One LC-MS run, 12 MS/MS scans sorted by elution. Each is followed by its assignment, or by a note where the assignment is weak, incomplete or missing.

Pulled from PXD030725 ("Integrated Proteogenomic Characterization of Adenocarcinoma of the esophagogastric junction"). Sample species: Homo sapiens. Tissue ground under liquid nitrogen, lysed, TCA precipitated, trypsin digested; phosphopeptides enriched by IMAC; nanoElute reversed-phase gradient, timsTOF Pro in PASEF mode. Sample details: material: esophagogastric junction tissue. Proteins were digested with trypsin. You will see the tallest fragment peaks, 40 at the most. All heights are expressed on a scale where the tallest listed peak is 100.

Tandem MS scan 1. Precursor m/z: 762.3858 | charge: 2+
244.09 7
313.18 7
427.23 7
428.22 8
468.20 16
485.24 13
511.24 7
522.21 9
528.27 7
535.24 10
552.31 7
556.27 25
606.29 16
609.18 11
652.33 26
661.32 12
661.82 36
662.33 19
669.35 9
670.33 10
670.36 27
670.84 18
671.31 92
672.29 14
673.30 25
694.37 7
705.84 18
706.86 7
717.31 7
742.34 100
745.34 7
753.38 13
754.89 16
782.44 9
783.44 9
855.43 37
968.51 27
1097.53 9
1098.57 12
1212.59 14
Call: LAQNELIAHC(cam)QAR
Probability: 0.99
Error: -6.8 ppm | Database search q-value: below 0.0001 | From protein: Aldo-keto reductase family 1 member A1 (AKR1A1, P14550) | Residues: 191-203 | Taxon: Homo sapiens | Observed mass: 1522.757 Da
Peak assignments:
244.09: internal NE
313.18: b3
427.23: b4
428.22: y7^2+
485.24: internal QNEL
556.27: b5
606.29: y10^2+
652.33: b6-NH3
661.32: y11-H2O^2+
661.82: y11-NH3^2+
669.35: b6
670.33: y11^2+
671.31: y5
705.84: y12^2+
742.34: y6
753.38: precursor-H2O^2+
782.44: b7
783.44: b7 M+1
855.43: y7
968.51: y8
1097.53: y9

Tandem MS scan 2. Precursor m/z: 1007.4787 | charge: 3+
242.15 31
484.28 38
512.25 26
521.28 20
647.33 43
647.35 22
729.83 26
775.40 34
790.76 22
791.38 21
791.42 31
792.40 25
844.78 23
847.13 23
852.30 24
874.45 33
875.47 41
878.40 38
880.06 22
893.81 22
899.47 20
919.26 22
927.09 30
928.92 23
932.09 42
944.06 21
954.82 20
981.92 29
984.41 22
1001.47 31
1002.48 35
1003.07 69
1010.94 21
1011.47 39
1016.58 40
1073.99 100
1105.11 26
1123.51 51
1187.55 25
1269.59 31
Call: ILQEYQVQYTPQGDSDN(deam)GKENQTVHK
Probability: 0.30
Also possible: ILQEYQVQYTPQGDSDNGKEN(deam)QTVHK (0.10)
Observed mass: 3019.414 Da
Peak assignments, taking the likeliest candidate:
484.28: b4
647.33: b5
775.40: b6
874.45: b7
932.09: y24^3+
1001.47: precursor-H2O^3+
1073.99: y19^2+
1123.51: y20^2+
1187.55: y21^2+

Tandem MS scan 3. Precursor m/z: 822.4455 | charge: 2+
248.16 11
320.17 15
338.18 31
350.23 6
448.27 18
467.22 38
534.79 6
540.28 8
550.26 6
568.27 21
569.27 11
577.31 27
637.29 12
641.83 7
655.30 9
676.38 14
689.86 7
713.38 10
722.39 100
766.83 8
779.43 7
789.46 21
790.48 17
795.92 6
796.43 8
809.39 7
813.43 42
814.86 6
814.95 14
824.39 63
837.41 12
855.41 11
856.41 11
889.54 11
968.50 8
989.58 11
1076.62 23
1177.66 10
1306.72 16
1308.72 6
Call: SLHETSTVLVETVTK
Probability: 0.99
Error: -0.8 ppm | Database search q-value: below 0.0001 | From protein: Filamin-C (FLNC, Q14315) | Residues: 2602-2616 | Taxon: Homo sapiens | Observed mass: 1642.876 Da
Peak assignments:
248.16: y2
320.17: b3-H2O
338.18: b3
448.27: y4
467.22: b4
540.28: a5
550.26: b5-H2O
568.27: b5
577.31: y5
637.29: b6-H2O
655.30: b6
676.38: y6
689.86: b13-H2O^2+
713.38: y13-H2O^2+
722.39: y13^2+
789.46: y7
813.43: precursor-H2O^2+
837.41: b8-H2O
855.41: b8
856.41: b8 M+1
968.50: b9
989.58: y9
1076.62: y10
1177.66: y11
1306.72: y12

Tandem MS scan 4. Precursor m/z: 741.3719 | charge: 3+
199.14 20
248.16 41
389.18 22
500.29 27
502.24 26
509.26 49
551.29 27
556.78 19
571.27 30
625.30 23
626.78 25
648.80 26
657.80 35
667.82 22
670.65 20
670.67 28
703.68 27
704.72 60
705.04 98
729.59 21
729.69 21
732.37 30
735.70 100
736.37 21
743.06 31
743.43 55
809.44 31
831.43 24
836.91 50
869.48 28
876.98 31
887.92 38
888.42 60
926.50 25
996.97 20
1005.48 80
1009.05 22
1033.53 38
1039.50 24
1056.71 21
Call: LVSNHSLHETSSVFVDSLTK with a sodium ion in place of a proton (+21.982 Da); the site is not settled
Probability: 0.40
Observed mass: 2221.094 Da
Peak assignments:
248.16: y2
509.26: b9^2+
551.29: b5
667.82: y12^2+
670.65: y18^3+
735.70: precursor-NH3^3+
736.37: y13^2+
831.43: y7
887.92: b16^2+
996.97: y18-NH3^2+
1005.48: y18^2+

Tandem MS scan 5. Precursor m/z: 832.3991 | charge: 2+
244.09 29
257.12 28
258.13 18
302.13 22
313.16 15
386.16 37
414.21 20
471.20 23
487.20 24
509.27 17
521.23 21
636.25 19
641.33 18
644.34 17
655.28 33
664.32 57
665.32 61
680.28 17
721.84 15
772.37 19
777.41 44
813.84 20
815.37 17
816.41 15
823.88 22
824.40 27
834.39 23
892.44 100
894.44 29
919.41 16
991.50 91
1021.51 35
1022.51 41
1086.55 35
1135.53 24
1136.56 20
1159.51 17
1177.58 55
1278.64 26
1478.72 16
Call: NAAETWVDISSNTAGK
Probability: 0.99
Error: -0.8 ppm | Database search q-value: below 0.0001 | From protein: Neutral alpha-glucosidase AB (GANAB, Q14697) | Residues: 317-332 | Taxon: Homo sapiens | Observed mass: 1662.784 Da
Peak assignments:
257.12: b3
302.13: internal AET
386.16: b4
655.28: b6-H2O
664.32: y7
772.37: b7
777.41: y8
823.88: precursor-NH3^2+
892.44: y9
991.50: y10
1177.58: y11
1278.64: y12
1478.72: y14

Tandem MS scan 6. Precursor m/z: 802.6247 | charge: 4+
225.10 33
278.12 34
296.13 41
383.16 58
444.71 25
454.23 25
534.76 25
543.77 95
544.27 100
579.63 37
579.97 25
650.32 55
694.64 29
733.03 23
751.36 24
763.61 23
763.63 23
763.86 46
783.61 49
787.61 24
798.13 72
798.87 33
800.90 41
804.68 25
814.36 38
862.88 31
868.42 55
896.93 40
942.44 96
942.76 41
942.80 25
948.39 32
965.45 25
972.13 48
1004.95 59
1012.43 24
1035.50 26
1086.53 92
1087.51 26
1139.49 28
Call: GTHSPESDSIQWFHN(deam)GNLIPTHTQPSYR
Probability: 0.75
Also possible: GTHSPESDSIQWFHNGN(deam)LIPTHTQPSYR (0.10)
Observed mass: 3206.470 Da
Peak assignments, taking the likeliest candidate:
278.12: b3-H2O
296.13: b6-H2O^2+
383.16: b4
444.71: y7^2+
534.76: y9-H2O^2+
543.77: y9^2+
544.27: y9^2+ M+1
650.32: y5
733.03: y18^3+
751.36: y6
798.13: precursor-H2O^4+
862.88: b15^2+
868.42: y15^2+
942.44: y24^3+
948.39: b17^2+
1004.95: b18^2+
1086.53: y9
1139.49: b11

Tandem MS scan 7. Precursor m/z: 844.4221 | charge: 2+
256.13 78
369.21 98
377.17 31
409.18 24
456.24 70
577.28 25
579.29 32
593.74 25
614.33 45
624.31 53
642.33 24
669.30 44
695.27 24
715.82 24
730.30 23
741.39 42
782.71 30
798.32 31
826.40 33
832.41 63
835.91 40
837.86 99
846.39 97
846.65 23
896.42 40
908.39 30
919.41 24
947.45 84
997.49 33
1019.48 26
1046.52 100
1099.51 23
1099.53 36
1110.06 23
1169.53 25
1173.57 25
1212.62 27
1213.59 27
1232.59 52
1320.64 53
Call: SPAISWVN(deam)NLEVDSR
Probability: 0.98
Error: +4.9 ppm | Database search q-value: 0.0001 | From protein: UDP-glucose:glycoprotein glucosyltransferase 1 (UGGT1, Q9NYU2) | Residues: 455-469 | Taxon: Homo sapiens | Observed mass: 1686.830 Da
Peak assignments:
256.13: b3
369.21: b4
377.17: y3
456.24: b5
614.33: a6
624.31: b6-H2O
642.33: b6
741.39: b7
832.41: y7
835.91: precursor-NH3^2+
947.45: y8
1046.52: y9
1232.59: y10

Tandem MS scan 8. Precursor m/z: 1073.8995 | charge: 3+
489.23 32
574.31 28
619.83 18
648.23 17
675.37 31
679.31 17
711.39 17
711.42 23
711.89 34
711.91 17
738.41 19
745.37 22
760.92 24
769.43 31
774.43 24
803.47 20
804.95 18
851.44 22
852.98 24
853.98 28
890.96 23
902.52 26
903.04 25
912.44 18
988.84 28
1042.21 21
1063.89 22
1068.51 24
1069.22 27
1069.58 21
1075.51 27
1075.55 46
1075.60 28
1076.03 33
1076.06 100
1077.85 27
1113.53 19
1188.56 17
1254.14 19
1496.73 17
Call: KKPEQVVALDAQNIVAVSC(cam)GEAHTLALNDK with an M+1 precursor
Probability: 0.60
Observed mass: 3218.677 Da (M+1 peak)
Peak assignments:
711.39: b13^2+
711.89: b13^2+ M+1
774.43: y7
852.98: b16^2+
890.96: y17-NH3^2+
902.52: b17^2+
1113.53: y21^2+
1496.73: y14-H2O

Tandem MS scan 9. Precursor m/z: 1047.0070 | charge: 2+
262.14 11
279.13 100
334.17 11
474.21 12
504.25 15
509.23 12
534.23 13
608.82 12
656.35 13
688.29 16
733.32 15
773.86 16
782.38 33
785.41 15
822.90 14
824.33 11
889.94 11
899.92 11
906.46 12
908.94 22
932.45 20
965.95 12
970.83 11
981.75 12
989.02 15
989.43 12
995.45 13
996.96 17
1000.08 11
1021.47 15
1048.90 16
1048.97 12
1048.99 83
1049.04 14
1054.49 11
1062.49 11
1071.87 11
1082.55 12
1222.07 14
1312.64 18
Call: TLVVQDEPVGGDTPASFTPY
Probability: 0.60
Observed mass: 2091.999 Da
Peak assignments:
279.13: y2
504.25: internal PASFT
509.23: y4-H2O
656.35: b6
782.38: y7
785.41: b7

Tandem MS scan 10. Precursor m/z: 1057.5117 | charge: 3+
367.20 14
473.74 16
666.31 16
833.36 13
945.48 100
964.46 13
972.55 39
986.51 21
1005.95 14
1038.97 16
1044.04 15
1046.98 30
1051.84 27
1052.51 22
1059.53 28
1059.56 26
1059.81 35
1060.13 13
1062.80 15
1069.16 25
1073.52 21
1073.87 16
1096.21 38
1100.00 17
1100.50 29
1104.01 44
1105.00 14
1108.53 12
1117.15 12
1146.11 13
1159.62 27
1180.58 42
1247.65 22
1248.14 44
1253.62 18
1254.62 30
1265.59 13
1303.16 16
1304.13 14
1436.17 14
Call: ISSDYVFDGTNPPYREEDIPAPLNLYGK
Probability: 0.60
Observed mass: 3169.513 Da
Peak assignments:
367.20: y3
972.55: y9
986.51: y17^2+
1051.84: precursor-NH3^3+
1100.00: b19^2+
1100.50: b19^2+ M+1
1253.62: y22^2+
1303.16: y23^2+

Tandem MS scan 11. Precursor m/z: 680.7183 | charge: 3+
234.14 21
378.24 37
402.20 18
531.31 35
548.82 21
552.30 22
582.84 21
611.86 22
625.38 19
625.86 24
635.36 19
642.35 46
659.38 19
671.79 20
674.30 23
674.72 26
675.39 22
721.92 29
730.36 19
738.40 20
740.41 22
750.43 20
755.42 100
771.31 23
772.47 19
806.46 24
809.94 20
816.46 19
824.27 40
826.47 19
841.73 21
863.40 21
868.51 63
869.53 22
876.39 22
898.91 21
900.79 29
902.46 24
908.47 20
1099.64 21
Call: KDLN(deam)GILLLDTALQTPVSK
Probability: 0.80
Observed mass: 2039.133 Da
Peak assignments:
234.14: y2
531.31: y5
548.82: b10^2+
625.86: b12-H2O^2+
642.35: b6
659.38: y6
674.72: precursor-H2O^3+
738.40: b7-NH3
755.42: b7
772.47: y7
826.47: y8-NH3
868.51: b8

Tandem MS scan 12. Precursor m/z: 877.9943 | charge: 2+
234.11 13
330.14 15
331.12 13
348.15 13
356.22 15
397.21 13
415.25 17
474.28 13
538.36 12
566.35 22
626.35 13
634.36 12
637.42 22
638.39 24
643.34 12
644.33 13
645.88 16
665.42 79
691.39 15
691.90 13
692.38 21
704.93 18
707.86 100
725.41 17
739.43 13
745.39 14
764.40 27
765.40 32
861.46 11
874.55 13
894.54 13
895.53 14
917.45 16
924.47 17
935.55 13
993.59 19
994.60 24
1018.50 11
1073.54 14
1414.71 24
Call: LLEPLVTQVTTLVNTN
Probability: 0.90
Error: -4.9 ppm | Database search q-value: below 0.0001 | From protein: Catenin alpha-1 (CTNNA1, P35221) | Residues: 28-43 | Taxon: Homo sapiens | Observed mass: 1753.974 Da
Peak assignments:
330.14: y3-H2O
331.12: y3-NH3
348.15: y3
356.22: b3
415.25: internal VTTL
538.36: a5
566.35: b5
637.42: a6
643.34: y6-H2O
644.33: y6-NH3
665.42: b6
861.46: y8
993.59: b9
1073.54: y10-NH3